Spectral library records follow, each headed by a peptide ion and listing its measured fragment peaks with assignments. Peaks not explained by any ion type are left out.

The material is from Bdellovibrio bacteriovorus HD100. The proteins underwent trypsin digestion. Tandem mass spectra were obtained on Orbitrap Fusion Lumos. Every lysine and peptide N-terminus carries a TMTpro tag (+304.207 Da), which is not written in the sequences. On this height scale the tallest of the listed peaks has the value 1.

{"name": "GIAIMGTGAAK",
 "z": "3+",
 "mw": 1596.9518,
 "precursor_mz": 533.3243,
 "mz": [305.214, 362.235, 367.230, 395.742, 447.323, 451.319, 475.319, 505.331, 518.361, 522.356, 546.355, 593.393, 631.444, 650.414, 659.439, 751.462, 790.478, 808.482, 847.498, 921.514, 939.523],
 "rel": [0.06, 0.05, 0.02, 0.10, 0.03, 0.50, 0.21, 0.04, 0.03, 0.52, 0.91, 0.15, 0.09, 0.24, 1.00, 0.03, 0.20, 0.07, 0.09, 0.03, 0.02],
 "ion": ["whole tag", "b1", "y5-H2O^2", "y6-H2O^2", "a2", "y1", "b2", "y2-NH3", "a3", "y2", "b3", "y3", "a4", "y4", "b4", "y5", "b5", "y6", "b6", "y7-H2O", "y7"]}
P(correct): 99%

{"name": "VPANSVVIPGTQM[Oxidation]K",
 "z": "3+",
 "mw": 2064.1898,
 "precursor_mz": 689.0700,
 "mz": [256.128, 283.140, 305.214, 376.287, 404.282, 451.320, 459.271, 491.271, 534.356, 547.811, 568.305, 572.372, 598.354, 662.418, 686.421, 709.382, 726.416, 755.435, 773.447, 820.485, 854.505, 872.512, 917.536, 963.518, 971.585, 981.534, 1084.673, 1085.668],
 "rel": [0.06, 0.07, 0.15, 0.14, 1.00, 0.37, 0.21, 0.81, 0.21, 0.08, 0.07, 0.28, 0.20, 0.11, 0.22, 0.05, 0.06, 0.58, 0.57, 0.10, 0.05, 0.43, 0.60, 0.07, 0.37, 0.54, 0.10, 0.10],
 "ion": ["int(PGT)", "int(PAN)", "whole tag", "a1", "b1", "y1", "y6-CH4SO^2", "y6^2", "y2-CH4SO", "y7^2", "int(PANSVV)", "b3", "y2", "y3-CH4SO", "b4", "y3-NH3", "y3", "b5-H2O", "b5", "y5-CH4SO", "b6-H2O", "b6", "y6-CH4SO", "y6-H2O", "b7", "y6", "b8", "b8 isotope"]}
P(correct): 99%

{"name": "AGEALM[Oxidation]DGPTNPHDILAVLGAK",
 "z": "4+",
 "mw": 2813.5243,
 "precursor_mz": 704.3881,
 "mz": [171.112, 235.119, 261.682, 263.068, 305.214, 346.734, 350.145, 376.153, 376.251, 433.272, 451.319, 463.229, 522.356, 562.315, 576.316, 579.377, 615.343, 633.352, 647.349, 692.461, 728.424, 746.435, 791.528, 806.391, 855.396, 863.903, 893.469, 920.445, 976.986, 980.505, 1003.999, 1008.497, 1012.505, 1062.043, 1065.517, 1313.660, 1377.663],
 "rel": [0.05, 0.02, 0.02, 0.03, 0.03, 0.02, 0.05, 0.02, 0.05, 0.02, 0.38, 0.04, 0.25, 0.12, 0.03, 1.00, 0.02, 0.34, 0.06, 0.19, 0.02, 0.25, 0.03, 0.04, 0.04, 0.25, 0.04, 0.27, 0.27, 0.08, 0.03, 0.12, 0.37, 0.06, 0.04, 0.02, 0.07],
 "ion": ["int(AV)", "int(PH)", "y2^2", "int(M[Oxidation]D)", "whole tag", "y4^2", "int(PHD)", "int(LM[Oxidation]D)", "b1", "b2", "y1", "int(PHDI)", "y2", "b3", "int(PHDIL)", "y3", "b4-H2O", "b4", "int(PHDILA)", "y4", "b5-H2O", "b5", "y5", "b13^2", "b14-NH3^2", "b14^2", "b6", "b15^2", "b16^2", "a7", "b17-NH3^2", "b7", "b17^2", "b18^2", "b8", "b11-CH4SO", "b11"]}
P(correct): 99%

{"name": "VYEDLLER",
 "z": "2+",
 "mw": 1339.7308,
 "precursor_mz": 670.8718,
 "mz": [287.134, 304.161, 305.213, 358.160, 376.287, 400.218, 404.282, 408.140, 417.245, 471.245, 513.301, 521.224, 530.329, 567.348, 628.328, 645.354, 661.865, 696.387, 774.399, 811.413, 896.507, 920.436, 924.497, 937.460, 1009.585, 1037.584],
 "rel": [0.08, 0.04, 0.12, 0.02, 0.10, 0.05, 0.25, 0.10, 0.07, 0.02, 0.03, 0.05, 1.00, 0.10, 0.02, 0.21, 0.03, 0.09, 0.05, 0.67, 0.03, 0.02, 0.32, 0.21, 0.02, 0.13],
 "ion": ["y2-NH3", "y2", "whole tag", "int(EDL)", "a1", "y3-NH3", "b1", "int(YED)", "y3", "int(EDLL)", "y4-NH3", "int(YEDL)", "y4", "b2", "y5-NH3", "y5", "precursor-H2O^2", "b3", "y6", "b4", "a5", "y7-NH3", "b5", "y7", "a6", "b6"]}
P(correct): 99%

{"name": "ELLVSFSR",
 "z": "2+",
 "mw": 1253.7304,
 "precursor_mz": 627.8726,
 "mz": [245.124, 262.151, 305.213, 392.190, 409.217, 434.255, 479.223, 496.250, 519.347, 547.340, 595.317, 618.867, 632.430, 660.423, 708.404, 759.491, 821.486, 828.513, 846.524, 993.592],
 "rel": [0.43, 0.17, 0.25, 0.22, 0.26, 0.68, 0.19, 0.26, 0.17, 0.61, 0.22, 0.49, 0.16, 1.00, 0.17, 0.50, 0.86, 0.32, 0.44, 0.11],
 "ion": ["y2-NH3", "y2", "whole tag", "y3-NH3", "y3", "b1", "y4-NH3", "y4", "a2", "b2", "y5", "precursor-H2O^2", "a3", "b3", "y6", "b4", "y7", "b5-H2O", "b5", "b6"]}
P(correct): 99%